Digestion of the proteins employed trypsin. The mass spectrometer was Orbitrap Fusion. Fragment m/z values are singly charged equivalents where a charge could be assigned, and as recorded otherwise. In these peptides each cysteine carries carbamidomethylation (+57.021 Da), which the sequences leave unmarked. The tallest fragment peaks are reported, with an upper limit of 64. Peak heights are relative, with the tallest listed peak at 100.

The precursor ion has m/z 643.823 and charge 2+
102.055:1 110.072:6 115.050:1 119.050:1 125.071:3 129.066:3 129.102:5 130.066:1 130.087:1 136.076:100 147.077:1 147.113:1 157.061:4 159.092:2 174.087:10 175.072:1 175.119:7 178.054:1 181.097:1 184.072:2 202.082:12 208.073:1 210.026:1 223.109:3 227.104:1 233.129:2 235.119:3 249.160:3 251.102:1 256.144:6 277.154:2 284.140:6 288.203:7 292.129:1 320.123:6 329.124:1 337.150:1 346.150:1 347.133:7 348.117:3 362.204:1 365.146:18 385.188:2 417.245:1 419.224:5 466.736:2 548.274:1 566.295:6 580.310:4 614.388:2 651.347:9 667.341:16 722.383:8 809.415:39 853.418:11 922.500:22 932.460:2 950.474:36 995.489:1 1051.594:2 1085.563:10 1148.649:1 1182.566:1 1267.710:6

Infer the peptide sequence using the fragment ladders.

The precursor appears at m/z 643.823 with charge 2+; its neutral mass is 1285.631 Da.

y ladder (C-terminus first), start = water + proton (19.018):
y1 175.119: +156.101 = R
y2 288.203: +113.084 = L/I
y3 417.245: +129.042 = E
y4 580.310: +163.065 = Y
y5 651.347: +71.037 = A
y6 722.383: +71.036 = A
y7 809.415: +87.032 = S
y8 922.500: +113.085 = L/I
y9 1085.563: +163.063 = Y
Gap between the last y ion and the whole peptide (MH+): 201.08 = possibly N + S (order not shown)

Reading the b ions from the N-terminus, with a proton (1.007) as the start:
b2 202.082: +201.075 = possibly N + S (order not shown)
b3 365.146: +163.064 = Y

That gives [201.075]YLSAAYELR; these steps do not settle the rest. L stands for leucine or isoleucine, which have the same mass.

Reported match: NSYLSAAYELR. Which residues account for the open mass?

NS accounts for the 201.075 gap (calc. 201.075).
The peptide's calculated mass is 1285.630 Da.

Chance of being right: 99%
Peak labels: 175.12 y1; 288.20 y2; 417.25 y3; 580.31 y4; 651.35 y5; 722.38 y6; 809.42 y7; 922.50 y8; 1085.56 y9; 202.08 b2; 365.15 b3; 184.07 b2-H2O; 347.13 b3-H2O; 348.12 b3-NH3; 174.09 a2; 337.15 a3; 223.11 int(SY-CO); 249.16 int(YL-CO); 251.10 int(SY); 277.15 int(YL); 102.06 imm(E); 136.08 imm(Y)